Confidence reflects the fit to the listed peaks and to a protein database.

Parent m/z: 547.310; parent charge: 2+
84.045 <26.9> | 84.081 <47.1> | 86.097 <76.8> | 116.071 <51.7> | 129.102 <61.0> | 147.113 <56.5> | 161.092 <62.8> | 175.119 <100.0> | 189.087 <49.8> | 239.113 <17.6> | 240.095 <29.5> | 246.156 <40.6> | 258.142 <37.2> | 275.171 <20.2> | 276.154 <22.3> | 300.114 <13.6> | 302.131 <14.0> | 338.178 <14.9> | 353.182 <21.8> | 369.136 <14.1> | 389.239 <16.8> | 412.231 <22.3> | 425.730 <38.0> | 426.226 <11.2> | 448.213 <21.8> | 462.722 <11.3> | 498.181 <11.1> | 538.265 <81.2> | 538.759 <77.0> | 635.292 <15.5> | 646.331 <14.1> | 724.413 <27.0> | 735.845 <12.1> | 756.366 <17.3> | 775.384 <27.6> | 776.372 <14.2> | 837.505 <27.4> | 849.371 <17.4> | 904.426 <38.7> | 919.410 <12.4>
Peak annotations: y1 +K at 147.113, y2 +Q at 275.171, y3 +H at 412.231, y6 +AQL at 724.413, y7 +L at 837.505, y1-H2O at 129.102, y2-NH3 at 258.142, b2-H2O at 239.113, b2-NH3 at 240.095, b3-NH3 at 353.182, imm(Q-NH3) at 84.045, imm(K-NH3) at 84.081, imm(L/I) at 86.097
Best candidate: QQLAQLHQK - firm, 99%
Modifications: none
Formula: C47H80N16O14
Share of listed intensity explained: 36%
Bonds covered: 5 of 8
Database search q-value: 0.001
Organism: Mus musculus

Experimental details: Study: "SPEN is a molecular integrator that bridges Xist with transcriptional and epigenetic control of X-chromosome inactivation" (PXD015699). Sample from Mus musculus. Experimental condition: material: nuclear extract; extract: GFP-trap immunoprecipitate. The peptides result from digestion with trypsin. Acquired on Q Exactive HF-X with HCD.